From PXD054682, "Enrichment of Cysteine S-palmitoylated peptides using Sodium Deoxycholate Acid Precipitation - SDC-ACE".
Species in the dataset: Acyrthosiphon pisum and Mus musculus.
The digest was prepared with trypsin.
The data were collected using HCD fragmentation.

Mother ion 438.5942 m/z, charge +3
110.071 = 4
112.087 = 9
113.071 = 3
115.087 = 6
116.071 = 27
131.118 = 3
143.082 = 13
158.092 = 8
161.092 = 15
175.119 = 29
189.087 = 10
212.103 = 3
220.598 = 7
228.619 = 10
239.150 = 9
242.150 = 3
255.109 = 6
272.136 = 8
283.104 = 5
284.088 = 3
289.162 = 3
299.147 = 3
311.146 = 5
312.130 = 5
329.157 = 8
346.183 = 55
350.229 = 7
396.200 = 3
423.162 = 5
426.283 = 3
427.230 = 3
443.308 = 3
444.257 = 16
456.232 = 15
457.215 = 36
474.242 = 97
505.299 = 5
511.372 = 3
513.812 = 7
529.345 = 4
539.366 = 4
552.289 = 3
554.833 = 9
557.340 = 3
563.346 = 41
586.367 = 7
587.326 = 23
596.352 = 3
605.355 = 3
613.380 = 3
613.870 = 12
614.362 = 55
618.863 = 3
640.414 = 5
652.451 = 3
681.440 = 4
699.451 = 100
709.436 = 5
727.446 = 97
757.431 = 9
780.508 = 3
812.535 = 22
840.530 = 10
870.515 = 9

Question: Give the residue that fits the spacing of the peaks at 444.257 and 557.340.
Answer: The match is leucine or isoleucine (L/I): gap 113.083, residue mass 113.084.

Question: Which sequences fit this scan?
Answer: STVRIGLIQGNR - very strong, 99%

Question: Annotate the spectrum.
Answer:
699.451	a7
474.242	y4
727.446	b7
614.362	b6
346.183	y3
563.346	y10++
457.215	y4-NH3
175.119	y1
587.326	y5
812.535	a8
444.257	b4
456.232	y4-H2O
161.092	a2
613.870	y11++
840.530	b8
189.087	b2
757.431	y7
870.515	y8
112.087	immonium R-NH3
554.833	y10-NH3++
329.157	y3-NH3
158.092	y1-NH3
272.136	y2-NH3
513.812	y9++
586.367	a6
709.436	b7-H2O
505.299	y9-NH3++
529.345	a5
289.162	y2
427.230	b4-NH3
557.340	b5
596.352	b6-H2O
242.150	internal IQ
605.355	y11-NH3++
426.283	internal VRIG

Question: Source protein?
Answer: ATP-dependent 6-phosphofructokinase, muscle type (Pfkm, P47857, Mus musculus), residues 421 to 432.